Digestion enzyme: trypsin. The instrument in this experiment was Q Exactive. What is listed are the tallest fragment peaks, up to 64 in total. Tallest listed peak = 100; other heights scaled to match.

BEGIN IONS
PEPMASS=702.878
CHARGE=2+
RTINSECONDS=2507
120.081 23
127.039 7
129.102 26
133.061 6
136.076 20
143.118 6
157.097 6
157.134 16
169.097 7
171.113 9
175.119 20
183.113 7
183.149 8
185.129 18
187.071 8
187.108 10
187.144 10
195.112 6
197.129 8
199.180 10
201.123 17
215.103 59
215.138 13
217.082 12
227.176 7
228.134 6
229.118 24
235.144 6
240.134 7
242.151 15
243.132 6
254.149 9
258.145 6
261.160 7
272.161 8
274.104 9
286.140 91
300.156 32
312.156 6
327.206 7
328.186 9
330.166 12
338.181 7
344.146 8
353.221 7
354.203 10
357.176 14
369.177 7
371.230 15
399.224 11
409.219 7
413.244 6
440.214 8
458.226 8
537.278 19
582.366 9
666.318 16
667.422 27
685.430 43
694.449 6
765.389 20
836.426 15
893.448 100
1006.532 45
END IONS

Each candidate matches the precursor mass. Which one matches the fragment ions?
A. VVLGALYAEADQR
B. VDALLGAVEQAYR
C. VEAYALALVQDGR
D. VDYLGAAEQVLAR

Chosen: B (VDALLGAVEQAYR). Ion types: b and y; matched: 1 for A, 12 for B, 3 for C and 2 for D.

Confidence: confident, 99%
Fragment ions: 136.076 [imm(Y)], 143.118 [internal LG-CO], 157.134 [internal AL-CO], 171.113 [internal LG], 175.119 [y1], 185.129 [internal AL], 187.071 [internal DA], 187.108 [a2], 199.180 [internal LL-CO], 201.123 [internal VE-CO], 215.103 [b2], 227.176 [internal LL], 228.134 [internal GAV], 229.118 [internal VE], 242.151 [internal LGA], 258.145 [a3], 286.140 [b3], 300.156 [internal DAL], 338.181 [y2], 357.176 [internal VEQ], 371.230 [a4], 399.224 [b4], 409.219 [y3], 537.278 [y4], 666.318 [y5], 765.389 [y6], 836.426 [y7], 893.448 [y8], 1006.532 [y9]